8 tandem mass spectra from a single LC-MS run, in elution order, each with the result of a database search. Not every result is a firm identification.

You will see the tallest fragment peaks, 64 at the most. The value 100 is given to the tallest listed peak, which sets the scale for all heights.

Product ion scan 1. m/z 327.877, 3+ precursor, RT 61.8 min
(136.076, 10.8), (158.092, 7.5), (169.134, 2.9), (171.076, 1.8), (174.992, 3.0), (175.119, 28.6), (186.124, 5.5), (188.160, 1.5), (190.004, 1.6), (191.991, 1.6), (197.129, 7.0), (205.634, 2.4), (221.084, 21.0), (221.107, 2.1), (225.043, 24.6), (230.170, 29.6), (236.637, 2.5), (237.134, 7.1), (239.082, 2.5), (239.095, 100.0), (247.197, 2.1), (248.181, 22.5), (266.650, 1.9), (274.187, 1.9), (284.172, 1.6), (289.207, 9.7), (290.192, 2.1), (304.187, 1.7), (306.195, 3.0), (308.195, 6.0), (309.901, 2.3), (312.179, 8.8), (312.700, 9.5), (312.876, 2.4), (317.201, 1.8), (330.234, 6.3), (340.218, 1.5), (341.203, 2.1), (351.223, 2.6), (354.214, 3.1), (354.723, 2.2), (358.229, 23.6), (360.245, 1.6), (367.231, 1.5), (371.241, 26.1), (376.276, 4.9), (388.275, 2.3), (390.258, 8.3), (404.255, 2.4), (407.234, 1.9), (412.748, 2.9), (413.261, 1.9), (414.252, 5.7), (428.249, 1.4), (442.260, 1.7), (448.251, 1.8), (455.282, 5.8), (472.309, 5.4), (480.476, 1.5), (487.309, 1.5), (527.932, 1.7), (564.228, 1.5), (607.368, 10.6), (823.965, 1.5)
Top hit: no confident match

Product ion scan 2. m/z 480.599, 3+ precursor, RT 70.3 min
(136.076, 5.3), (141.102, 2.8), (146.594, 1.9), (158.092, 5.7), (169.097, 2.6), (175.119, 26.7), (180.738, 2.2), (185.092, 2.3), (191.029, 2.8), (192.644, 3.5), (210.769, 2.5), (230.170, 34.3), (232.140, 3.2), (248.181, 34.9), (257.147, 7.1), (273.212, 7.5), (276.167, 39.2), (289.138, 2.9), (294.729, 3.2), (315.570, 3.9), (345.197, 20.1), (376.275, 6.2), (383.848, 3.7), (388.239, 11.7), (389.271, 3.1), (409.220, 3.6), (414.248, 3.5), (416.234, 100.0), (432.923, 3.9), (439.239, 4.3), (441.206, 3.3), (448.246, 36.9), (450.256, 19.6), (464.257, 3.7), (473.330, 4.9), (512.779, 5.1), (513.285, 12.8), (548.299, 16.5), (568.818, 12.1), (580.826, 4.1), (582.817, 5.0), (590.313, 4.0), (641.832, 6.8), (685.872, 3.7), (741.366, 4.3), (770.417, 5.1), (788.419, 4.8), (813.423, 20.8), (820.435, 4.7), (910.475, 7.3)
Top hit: [TMT6plex]-DAPPPTRAETR [moderate, 70%]
Peak annotations: AP-28 internal = 141.102; y1-17 = 158.092; AP internal = 169.097; y1 = 175.119; intact tag = 230.170; y2 = 276.167; b1 = 345.197; a2 = 388.239; b2 = 416.234; y8^2+ = 464.257; y9^2+ = 512.779; b3 = 513.285; y10^2+ = 548.299; b9^2+ = 582.817; y7-17 = 813.423; y8-17 = 910.475

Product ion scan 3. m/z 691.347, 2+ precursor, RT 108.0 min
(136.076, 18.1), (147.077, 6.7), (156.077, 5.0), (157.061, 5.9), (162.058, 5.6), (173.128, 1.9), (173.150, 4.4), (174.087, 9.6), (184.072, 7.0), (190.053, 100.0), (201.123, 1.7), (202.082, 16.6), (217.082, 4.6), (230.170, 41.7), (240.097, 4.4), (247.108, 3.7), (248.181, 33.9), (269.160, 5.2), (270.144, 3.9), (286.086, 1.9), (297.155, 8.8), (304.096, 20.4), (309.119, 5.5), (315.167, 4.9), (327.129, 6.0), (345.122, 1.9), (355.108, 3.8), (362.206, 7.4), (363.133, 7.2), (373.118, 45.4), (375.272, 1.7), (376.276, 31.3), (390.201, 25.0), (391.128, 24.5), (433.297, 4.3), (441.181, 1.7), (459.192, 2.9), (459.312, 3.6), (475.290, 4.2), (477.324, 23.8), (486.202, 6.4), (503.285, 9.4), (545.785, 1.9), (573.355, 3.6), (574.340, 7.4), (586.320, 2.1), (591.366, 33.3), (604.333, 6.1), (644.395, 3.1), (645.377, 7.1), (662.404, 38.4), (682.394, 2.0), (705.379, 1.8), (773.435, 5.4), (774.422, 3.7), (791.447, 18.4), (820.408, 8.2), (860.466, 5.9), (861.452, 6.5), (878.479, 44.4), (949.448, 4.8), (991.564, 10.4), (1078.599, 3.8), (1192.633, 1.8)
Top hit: [Acetyl]-M[Oxidation]NSLSEANTK[TMT6plex] [very strong, 99%]
Chemical formula: C53[13C]4H97N14[15N]O22S | Matched intensity: 76% | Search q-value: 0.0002
Peak annotations: a1 = 162.058; SL-28 internal = 173.128; NS-28 internal = 174.087; NS-18 internal = 184.072; b1 = 190.053; SL internal = 201.123; NS internal = 202.082; SE internal = 217.082; intact tag = 230.170; b2-64 = 240.097; b2-18 = 286.086; NSL-18 internal = 297.155; b2 = 304.096; NSL internal = 315.167; b3-64 = 327.129; a3 = 363.133; b3-18 = 373.118; y1 = 376.276; b3 = 391.128; y2-18 = 459.312; y2 = 477.324; b4-18 = 486.202; y3-18 = 573.355; y3-17 = 574.340; y3 = 591.366; y4-18 = 644.395; y4-17 = 645.377; y4 = 662.404; y5-18 = 773.435; y5-17 = 774.422; y5 = 791.447; y6-18 = 860.466; y6-17 = 861.452; y6 = 878.479; y7 = 991.564; y8 = 1078.599; y9 = 1192.633

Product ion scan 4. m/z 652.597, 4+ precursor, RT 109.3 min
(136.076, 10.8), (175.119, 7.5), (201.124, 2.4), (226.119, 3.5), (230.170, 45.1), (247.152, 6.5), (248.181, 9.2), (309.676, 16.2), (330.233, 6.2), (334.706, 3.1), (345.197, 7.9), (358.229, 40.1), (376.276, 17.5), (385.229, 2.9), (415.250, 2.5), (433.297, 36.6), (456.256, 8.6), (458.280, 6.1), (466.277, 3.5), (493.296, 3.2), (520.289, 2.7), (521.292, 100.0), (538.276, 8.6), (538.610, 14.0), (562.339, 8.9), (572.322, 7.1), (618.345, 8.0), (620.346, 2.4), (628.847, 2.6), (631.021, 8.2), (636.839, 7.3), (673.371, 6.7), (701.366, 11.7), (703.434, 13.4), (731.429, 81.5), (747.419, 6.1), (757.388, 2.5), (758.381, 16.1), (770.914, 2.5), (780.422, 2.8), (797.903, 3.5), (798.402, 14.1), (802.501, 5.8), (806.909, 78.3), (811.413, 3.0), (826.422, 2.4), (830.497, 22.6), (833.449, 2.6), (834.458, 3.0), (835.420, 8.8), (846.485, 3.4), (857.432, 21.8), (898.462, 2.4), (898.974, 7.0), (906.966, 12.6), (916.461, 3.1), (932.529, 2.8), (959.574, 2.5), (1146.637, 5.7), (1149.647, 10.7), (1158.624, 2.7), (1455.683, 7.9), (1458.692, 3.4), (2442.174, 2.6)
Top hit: [TMT6plex]-QYPLVTPNEERNVM[Oxidation]EEGK[TMT6plex] [strong, 90%]
Chemical formula: C107[13C]8H185N27[15N]2O37S | Matched intensity: 52% | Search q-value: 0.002
Peak annotations: Y immonium = 136.076; VT internal = 201.124; intact tag = 230.170; a1 = 330.233; b1 = 358.229; y1 = 376.276; y2 = 433.297; a2 = 493.296; b2 = 521.292; y3 = 562.339; b3 = 618.345; y4-18 = 673.371; a4 = 703.434; b4 = 731.429; a5 = 802.501; b5 = 830.497

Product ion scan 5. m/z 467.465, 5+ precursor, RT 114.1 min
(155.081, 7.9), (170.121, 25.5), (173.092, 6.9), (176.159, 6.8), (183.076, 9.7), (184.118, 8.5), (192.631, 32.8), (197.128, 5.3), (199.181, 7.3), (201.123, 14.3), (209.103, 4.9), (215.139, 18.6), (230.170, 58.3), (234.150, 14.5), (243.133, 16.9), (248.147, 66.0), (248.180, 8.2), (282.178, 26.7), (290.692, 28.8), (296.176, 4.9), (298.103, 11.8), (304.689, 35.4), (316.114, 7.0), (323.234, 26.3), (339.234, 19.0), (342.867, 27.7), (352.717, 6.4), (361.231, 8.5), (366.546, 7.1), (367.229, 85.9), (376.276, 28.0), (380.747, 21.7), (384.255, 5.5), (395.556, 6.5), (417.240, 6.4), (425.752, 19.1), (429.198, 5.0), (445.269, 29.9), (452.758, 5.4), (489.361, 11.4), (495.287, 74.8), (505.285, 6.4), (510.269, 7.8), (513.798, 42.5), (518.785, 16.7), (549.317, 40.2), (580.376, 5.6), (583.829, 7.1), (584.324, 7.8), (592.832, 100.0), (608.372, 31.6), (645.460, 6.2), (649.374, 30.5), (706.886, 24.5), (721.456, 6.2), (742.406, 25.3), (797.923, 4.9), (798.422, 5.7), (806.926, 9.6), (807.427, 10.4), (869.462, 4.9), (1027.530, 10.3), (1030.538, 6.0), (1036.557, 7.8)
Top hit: [TMT6plex]-HQLLEADISAHEDRLK[TMT6plex] [very strong, 99%]
Chemical formula: C96[13C]8H171N27[15N]2O31 | Matched intensity: 83% | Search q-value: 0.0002
Peak annotations: b1^2+ = 184.118; IS internal = 201.123; AH internal = 209.103; LE-28 internal = 215.139; intact tag = 230.170; LE internal = 243.133; b2^2+ = 248.147; b3-17^2+ = 296.176; EAD-18 internal = 298.103; b3^2+ = 304.689; EAD internal = 316.114; y3^2+ = 323.234; a1 = 339.234; y6^3+ = 342.867; b4-17^2+ = 352.717; b4^2+ = 361.231; y7^3+ = 366.546; b1 = 367.229; y1 = 376.276; y4^2+ = 380.747; y8^3+ = 395.556; b5-17^2+ = 417.240; b5^2+ = 425.752; LEAD internal = 429.198; y5^2+ = 445.269; b6-17^2+ = 452.758; y2 = 489.361; b2 = 495.287; y6-17^2+ = 505.285; b7-17^2+ = 510.269; y6^2+ = 513.798; b7^2+ = 518.785; y7^2+ = 549.317; a3 = 580.376; y8-18^2+ = 583.829; y8-17^2+ = 584.324; y8^2+ = 592.832; b3 = 608.372; y3 = 645.460; y9^2+ = 649.374; y10^2+ = 706.886; b4 = 721.456; y11^2+ = 742.406; y12-18^2+ = 797.923; y12-18^2+ isotope = 798.422; y12^2+ = 806.926; y12^2+ isotope = 807.427; b7 = 1036.557

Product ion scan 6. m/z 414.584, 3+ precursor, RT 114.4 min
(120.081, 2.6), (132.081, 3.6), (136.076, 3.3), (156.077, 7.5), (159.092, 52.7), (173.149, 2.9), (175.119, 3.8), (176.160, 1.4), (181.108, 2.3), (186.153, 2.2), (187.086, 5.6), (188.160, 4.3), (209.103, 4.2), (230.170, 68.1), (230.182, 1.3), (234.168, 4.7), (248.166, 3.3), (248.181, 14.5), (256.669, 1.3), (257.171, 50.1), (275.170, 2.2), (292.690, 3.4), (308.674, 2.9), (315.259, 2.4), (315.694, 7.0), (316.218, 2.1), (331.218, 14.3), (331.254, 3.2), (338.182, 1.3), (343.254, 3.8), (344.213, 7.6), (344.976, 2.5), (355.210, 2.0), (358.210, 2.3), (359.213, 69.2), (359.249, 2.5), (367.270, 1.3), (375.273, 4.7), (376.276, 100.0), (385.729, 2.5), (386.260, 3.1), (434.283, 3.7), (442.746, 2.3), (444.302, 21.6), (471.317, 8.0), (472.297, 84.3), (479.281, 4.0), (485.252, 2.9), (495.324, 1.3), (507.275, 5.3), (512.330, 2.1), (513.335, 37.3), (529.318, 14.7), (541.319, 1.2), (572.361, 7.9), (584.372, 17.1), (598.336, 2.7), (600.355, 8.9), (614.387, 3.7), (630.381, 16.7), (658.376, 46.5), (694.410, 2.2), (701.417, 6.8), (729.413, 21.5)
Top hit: [TMT6plex]-NSAGVAHK[TMT6plex] [very weak, 25%]; [TMT6plex]-PSIMAHK[TMT6plex] [very weak, 5%]
Peak annotations (top candidate): intact tag = 230.170; y2^2+ = 257.171; y3^2+ = 292.690; a1 = 316.218; b1 = 344.213; y1-17 = 359.249; y1 = 376.276; b3-17 = 485.252; y2-18 = 495.324; y2 = 513.335; y3 = 584.372; a5 = 630.381; b5 = 658.376; a6 = 701.417; b6 = 729.413

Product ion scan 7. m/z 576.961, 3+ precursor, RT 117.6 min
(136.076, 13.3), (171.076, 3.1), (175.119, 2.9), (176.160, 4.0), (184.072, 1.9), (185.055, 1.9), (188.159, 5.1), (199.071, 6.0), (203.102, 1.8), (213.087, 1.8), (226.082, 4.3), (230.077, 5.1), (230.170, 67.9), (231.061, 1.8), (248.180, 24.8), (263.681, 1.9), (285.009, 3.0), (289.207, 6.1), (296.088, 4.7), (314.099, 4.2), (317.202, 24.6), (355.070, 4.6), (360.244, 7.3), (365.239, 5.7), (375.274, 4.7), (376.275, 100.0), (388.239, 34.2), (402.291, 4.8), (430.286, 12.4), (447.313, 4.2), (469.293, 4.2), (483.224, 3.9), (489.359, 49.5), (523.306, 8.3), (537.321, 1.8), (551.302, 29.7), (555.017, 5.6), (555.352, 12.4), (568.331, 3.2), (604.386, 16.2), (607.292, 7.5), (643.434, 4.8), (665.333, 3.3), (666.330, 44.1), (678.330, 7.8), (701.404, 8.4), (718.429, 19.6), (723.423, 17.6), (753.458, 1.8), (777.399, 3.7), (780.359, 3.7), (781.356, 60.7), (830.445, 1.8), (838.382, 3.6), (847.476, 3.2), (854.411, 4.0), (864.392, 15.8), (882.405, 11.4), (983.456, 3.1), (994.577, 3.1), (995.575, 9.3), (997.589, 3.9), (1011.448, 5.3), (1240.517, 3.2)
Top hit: [TMT6plex]-SAYDDTENDLK[TMT6plex] [very strong, 99%]
Chemical formula: C68[13C]8H119N15[15N]2O28 | Matched intensity: 72% | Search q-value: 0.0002
Peak annotations: Y immonium = 136.076; ND internal = 230.077; intact tag = 230.170; DD internal = 231.061; a1 = 289.207; b1 = 317.202; a2 = 360.244; y1 = 376.275; b2 = 388.239; y2 = 489.359; a3 = 523.306; b3 = 551.302; y3 = 604.386; b4 = 666.330; y4-17 = 701.404; y4 = 718.429; b5 = 781.356; y5-17 = 830.445; y5 = 847.476; a6 = 854.411; b6-18 = 864.392; b6 = 882.405; a7 = 983.456; b7 = 1011.448; b9 = 1240.517

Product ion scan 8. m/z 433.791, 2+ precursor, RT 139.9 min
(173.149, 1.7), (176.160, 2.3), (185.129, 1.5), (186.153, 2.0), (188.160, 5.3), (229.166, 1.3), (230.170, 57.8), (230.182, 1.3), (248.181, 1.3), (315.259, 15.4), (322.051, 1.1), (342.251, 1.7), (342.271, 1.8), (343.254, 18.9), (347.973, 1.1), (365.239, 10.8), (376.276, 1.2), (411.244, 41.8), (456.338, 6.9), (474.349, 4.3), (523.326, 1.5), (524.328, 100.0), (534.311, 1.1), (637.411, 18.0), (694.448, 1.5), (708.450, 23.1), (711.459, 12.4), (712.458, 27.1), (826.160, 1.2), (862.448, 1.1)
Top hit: no confident match

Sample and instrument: In terms of species, the sample is from Homo sapiens. Experimental condition: material: lung tissue; clinical group: never-smoker lung adenocarcinoma without EGFR or ALK alteration; extract: tryptic peptides, high-pH reversed-phase fraction, global proteome; fraction: 10. The enzyme used for digestion was trypsin. Tandem mass spectra were obtained on Q Exactive by means of HCD fragmentation.